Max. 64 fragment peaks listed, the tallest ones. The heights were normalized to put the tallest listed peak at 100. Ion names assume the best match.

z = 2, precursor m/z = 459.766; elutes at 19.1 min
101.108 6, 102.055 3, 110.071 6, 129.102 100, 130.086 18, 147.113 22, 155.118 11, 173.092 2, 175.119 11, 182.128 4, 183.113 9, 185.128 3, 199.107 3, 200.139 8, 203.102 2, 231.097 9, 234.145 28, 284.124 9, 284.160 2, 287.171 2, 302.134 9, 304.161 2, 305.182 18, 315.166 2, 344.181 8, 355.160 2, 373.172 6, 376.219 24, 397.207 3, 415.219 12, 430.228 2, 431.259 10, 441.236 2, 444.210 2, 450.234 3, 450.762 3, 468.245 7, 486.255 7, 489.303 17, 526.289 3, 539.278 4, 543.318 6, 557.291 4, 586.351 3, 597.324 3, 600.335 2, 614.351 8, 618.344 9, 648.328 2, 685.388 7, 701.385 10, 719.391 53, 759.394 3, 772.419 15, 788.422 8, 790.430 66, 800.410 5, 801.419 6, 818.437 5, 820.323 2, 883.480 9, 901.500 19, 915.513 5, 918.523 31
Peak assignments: 129.102 y1-H2O, 790.430 y8, 719.391 y7, 918.523 p, 234.145 y2, 376.219 y4, 147.113 y1, 130.086 y1-NH3, 305.182 y3, 489.303 y5, 772.419 b8, 415.219 int. ATEI, 701.385 y7-H2O, 231.097 int. TE, 618.344 y6, 284.124 int. ATE-H2O, 183.113 b2-NH3, 302.134 int. ATE, 614.351 b6, 344.181 int. TEI, 200.139 b2, 685.388 b7, 543.318 b5, 101.108 a1, 182.128 b2-H2O, 450.762 p-H2O^2, 586.351 a6, 102.055 immonium E, 597.324 b6-NH3, 185.128 int. IA, 526.289 b5-NH3, 287.171 y3-H2O, 284.160 b3-NH3, 430.228 b4, 600.335 y6-H2O, 173.092 int. AT, 203.102 int. TE-CO
Proposed peptide: KATEIAASK
Confidence in the match: 0.99
Explained intensity: 78%
Cleavages seen: 8 of 8
Precursor neutral mass: 917.517 Da

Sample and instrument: The specimen is from Mus musculus. Conditions of this sample: material: heart. Digestion enzyme: trypsin. MS/MS acquired on Q Exactive.